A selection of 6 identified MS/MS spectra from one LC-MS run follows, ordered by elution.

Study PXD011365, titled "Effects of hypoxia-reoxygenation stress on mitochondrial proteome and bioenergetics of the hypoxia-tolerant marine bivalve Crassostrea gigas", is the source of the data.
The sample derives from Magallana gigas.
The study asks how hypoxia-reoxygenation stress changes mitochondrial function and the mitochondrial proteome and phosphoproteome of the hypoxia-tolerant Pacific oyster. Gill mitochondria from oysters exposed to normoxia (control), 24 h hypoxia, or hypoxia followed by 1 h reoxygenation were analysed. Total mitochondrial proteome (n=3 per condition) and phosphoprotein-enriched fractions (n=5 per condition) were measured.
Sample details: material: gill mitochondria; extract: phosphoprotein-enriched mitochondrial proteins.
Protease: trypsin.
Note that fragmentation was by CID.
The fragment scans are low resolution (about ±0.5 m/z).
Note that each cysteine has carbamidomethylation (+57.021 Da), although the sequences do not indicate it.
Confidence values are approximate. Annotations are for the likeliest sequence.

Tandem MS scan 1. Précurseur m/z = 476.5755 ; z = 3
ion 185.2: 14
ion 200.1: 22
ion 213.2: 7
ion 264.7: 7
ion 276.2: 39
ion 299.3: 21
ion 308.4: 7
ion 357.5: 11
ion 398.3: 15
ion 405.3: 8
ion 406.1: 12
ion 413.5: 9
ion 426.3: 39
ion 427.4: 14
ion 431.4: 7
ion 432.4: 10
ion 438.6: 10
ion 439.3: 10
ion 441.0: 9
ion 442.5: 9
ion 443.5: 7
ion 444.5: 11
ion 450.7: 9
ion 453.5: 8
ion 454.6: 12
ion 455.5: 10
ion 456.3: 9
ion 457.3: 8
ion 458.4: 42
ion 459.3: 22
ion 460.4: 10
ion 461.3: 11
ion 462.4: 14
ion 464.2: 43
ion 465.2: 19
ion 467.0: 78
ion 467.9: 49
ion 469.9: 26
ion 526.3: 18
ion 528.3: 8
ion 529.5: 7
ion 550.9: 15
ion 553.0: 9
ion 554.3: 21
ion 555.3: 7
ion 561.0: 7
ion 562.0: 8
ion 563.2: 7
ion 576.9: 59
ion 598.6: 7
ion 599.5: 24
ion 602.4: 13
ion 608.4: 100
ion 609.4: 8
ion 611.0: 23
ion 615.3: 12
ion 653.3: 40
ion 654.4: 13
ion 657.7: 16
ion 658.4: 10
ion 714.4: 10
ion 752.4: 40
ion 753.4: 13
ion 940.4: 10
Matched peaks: y10++ at 608.4, b10++ at 576.9, y2 at 276.2, y11++ at 657.7, y9++ at 550.9, b7-H2O++ at 398.3, a2 at 185.2, y5 at 615.3, y10+++ at 406.1, y6++ or b6++ at 357.5, b4-NH3 or y11+++ at 439.3, y6 or b6 at 714.4, b8++ at 450.7, y4 at 528.3, y5++ at 308.4, y4++ at 264.7, b2 at 213.2
Peptide: LVDKEEVSHDTR, 0.99
Modifications: none; Measured neutral mass: 1426.705 Da

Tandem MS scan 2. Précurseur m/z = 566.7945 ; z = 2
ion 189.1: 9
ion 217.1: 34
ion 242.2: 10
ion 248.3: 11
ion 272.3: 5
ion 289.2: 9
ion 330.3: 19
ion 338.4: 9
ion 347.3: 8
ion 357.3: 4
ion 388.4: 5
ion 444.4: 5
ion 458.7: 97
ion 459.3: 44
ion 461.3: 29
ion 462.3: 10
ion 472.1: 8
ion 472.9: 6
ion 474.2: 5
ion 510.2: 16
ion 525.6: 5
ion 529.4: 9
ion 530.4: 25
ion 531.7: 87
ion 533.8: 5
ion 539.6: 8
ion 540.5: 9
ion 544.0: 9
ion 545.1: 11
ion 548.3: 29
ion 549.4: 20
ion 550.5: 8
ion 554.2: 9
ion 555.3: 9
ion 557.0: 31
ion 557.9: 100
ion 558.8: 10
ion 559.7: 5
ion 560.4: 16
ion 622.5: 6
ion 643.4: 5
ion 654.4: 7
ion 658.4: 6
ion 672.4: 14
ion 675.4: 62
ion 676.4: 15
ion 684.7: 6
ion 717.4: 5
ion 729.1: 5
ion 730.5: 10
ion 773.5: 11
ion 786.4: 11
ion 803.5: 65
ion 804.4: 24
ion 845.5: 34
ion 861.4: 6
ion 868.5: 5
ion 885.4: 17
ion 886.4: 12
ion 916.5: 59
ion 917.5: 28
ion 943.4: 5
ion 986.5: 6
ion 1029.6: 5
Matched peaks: prec-H2O++ at 557.9, y8++ or b8++ at 458.7, y7 at 803.5, y6 at 675.4, y8 at 916.5, b2 at 217.1, y4 at 461.3, y8 isotope at 917.5, y7 isotope at 804.4, b3 at 330.3, y5 at 560.4, y6 isotope at 676.4, b6 at 672.4, y7-NH3 at 786.4, y4 isotope at 462.3, y6++ at 338.4, a2 at 189.1, b6-H2O at 654.4, b9 at 986.5, y6-NH3 at 658.4, y4-NH3 at 444.4
Peptide: SELQDVKDAK, 0.99
Modifications: none; Measured neutral mass: 1131.574 Da

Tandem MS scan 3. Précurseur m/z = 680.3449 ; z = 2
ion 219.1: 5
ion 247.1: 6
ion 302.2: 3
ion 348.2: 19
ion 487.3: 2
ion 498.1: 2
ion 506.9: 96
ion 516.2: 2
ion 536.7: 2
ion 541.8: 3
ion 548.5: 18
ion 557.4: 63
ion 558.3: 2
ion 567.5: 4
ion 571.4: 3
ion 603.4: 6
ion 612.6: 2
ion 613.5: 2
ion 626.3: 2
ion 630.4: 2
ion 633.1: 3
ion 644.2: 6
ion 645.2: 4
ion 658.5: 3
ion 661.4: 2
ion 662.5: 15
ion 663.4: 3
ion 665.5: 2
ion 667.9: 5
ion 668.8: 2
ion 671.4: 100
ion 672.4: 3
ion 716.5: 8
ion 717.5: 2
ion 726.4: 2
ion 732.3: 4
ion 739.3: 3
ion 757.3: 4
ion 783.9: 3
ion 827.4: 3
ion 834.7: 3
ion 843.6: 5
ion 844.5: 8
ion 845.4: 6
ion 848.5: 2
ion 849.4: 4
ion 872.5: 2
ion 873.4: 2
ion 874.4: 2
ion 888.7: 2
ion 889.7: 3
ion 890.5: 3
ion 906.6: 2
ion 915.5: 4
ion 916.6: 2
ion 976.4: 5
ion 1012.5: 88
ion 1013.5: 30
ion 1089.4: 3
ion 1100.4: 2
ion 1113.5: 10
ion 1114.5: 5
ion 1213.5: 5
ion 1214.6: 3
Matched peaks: prec-H2O++ at 671.4, y9++ at 506.9, y9 at 1012.5, y10++ at 557.4, y9 isotope at 1013.5, b3 at 348.2, y10-H2O++ at 548.5, y10 at 1113.5, y7 at 844.5, y6 at 716.5, y5 at 603.4, b6 at 644.2, b2 at 247.1, y10 isotope at 1114.5, a2 at 219.1, y8 at 915.5, b7 at 757.3, b7-H2O at 739.3, y7-NH3 at 827.4, b6-H2O at 626.3, b10 at 1100.4, b5-H2O at 498.1, y6 isotope at 717.5, b5 at 516.2, b8 at 872.5, y8 isotope at 916.6
Peptide: DMTPAQIDEVLK, 0.99
Modifications: none; Measured neutral mass: 1358.675 Da

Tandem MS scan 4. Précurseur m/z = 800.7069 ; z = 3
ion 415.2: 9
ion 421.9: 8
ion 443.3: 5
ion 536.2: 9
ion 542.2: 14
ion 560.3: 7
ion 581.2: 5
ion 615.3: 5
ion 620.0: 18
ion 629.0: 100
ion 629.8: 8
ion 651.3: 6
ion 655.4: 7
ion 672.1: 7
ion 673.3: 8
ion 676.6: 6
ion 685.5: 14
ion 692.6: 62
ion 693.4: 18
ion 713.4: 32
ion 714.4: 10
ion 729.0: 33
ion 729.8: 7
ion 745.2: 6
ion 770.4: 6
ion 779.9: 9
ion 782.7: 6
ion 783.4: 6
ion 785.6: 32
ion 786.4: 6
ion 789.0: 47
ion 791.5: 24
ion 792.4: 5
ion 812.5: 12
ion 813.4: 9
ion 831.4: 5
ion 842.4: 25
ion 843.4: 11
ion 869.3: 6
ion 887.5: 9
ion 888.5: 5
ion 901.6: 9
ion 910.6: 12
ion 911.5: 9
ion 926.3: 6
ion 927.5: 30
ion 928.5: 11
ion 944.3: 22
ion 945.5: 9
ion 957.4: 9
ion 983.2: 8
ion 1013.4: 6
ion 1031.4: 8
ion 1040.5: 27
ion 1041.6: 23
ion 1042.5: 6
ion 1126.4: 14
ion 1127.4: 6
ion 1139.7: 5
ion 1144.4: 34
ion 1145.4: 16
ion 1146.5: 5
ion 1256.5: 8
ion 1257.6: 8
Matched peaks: y10++ at 629.0, b11 at 1144.4, y12++ at 729.0, b14-H2O++ at 713.4, y13++ at 785.6, y6 at 842.4, b9 at 944.3, b11 isotope at 1145.4, b11-H2O at 1126.4, y11++ at 685.5, y15++ at 910.6, y6 isotope at 843.4, b15++ at 779.9, y7 at 957.4, b9 isotope at 945.5, b10 at 1031.4, y6++ at 421.9, y16-H2O++ or b18++ at 983.2, y10 at 1256.5, b11-H2O isotope at 1127.4, b9-H2O at 926.3, y5 at 745.2, b10-H2O at 1013.4, b8 at 831.4
Peptide: SDGSAYSYISLPTTDPFYLM(ox)R, 0.90
Modifications: oxidation on M20; Measured neutral mass: 2399.099 Da

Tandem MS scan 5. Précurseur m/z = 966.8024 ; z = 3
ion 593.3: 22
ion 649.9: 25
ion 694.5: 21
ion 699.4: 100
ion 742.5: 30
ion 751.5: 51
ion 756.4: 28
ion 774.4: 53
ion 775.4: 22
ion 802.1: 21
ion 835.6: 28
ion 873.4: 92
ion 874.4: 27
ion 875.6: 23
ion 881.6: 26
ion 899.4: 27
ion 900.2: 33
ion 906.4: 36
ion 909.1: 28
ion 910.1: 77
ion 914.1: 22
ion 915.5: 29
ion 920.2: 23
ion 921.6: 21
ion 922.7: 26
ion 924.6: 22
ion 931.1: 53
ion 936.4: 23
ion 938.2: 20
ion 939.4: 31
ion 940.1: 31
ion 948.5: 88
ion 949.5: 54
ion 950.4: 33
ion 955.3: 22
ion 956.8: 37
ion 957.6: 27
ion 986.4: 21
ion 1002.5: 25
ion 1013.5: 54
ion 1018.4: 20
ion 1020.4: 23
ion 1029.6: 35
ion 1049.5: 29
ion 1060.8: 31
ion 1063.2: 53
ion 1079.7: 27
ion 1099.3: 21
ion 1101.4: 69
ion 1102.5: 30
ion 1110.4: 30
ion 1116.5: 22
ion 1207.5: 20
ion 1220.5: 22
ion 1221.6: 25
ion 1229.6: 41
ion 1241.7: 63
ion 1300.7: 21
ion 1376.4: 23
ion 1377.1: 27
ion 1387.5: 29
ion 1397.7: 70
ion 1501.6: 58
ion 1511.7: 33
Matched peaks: y13++ at 699.4, y8 at 873.4, y13 at 1397.7, y10 at 1101.4, b23++ at 1241.7, b14 at 1501.6, b19++ at 1013.5, y7 at 774.4, b20++ at 1063.2, b14++ at 751.5, y11 at 1229.6, b18++ at 956.8, y19++ at 1029.6, y14 at 1511.7, b14-H2O++ at 742.5, y10 isotope at 1102.5, b13 at 1387.5, y14++ or y7-H2O at 756.4, b16++ at 835.6, b17++ at 899.4, y8 isotope at 874.4, b26++ at 1377.1, b10 at 1116.5, y7 isotope at 775.4, y9 at 986.4, b13++ at 694.5, y12 at 1300.7
Peptide: SGPSDM(ox)HIFQSIANPAQDIVDEIQAAK, 0.90
Modifications: oxidation on M6; Measured neutral mass: 2897.385 Da

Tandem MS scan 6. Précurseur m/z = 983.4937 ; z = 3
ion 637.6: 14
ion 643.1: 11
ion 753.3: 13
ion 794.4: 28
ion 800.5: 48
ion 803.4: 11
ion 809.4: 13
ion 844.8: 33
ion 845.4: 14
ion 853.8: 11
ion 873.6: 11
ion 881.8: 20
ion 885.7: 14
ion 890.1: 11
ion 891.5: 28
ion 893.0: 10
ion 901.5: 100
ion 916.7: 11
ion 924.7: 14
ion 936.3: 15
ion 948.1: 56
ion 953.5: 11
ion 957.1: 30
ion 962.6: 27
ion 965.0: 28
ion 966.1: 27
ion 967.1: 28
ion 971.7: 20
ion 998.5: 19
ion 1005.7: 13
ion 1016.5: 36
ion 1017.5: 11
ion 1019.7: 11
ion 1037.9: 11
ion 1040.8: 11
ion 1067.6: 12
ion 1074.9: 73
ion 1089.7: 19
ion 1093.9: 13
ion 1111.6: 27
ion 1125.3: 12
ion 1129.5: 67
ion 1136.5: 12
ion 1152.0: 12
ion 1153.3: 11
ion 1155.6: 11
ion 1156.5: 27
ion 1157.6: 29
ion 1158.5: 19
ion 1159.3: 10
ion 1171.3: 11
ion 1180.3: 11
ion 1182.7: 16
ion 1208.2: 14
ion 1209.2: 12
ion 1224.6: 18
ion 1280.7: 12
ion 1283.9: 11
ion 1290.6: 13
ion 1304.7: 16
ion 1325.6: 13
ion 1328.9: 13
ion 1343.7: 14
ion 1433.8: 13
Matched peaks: y9 at 901.5, b19++ at 1074.9, y11 at 1129.5, y8 at 800.5, y10 at 1016.5, b15-H2O++ at 844.8, b17++ at 967.1, y11-H2O at 1111.6, y10-H2O at 998.5, y18++ at 936.3, y13 at 1343.7, b11 at 1290.6, b6 at 753.3, b21++ at 1152.0, b14++ at 803.4, y10 isotope at 1017.5
Peptide: FQCSMVNNPVLDSLTIIDTPGILSGEK, 0.90
Modifications: only the fixed ones; Measured neutral mass: 2947.459 Da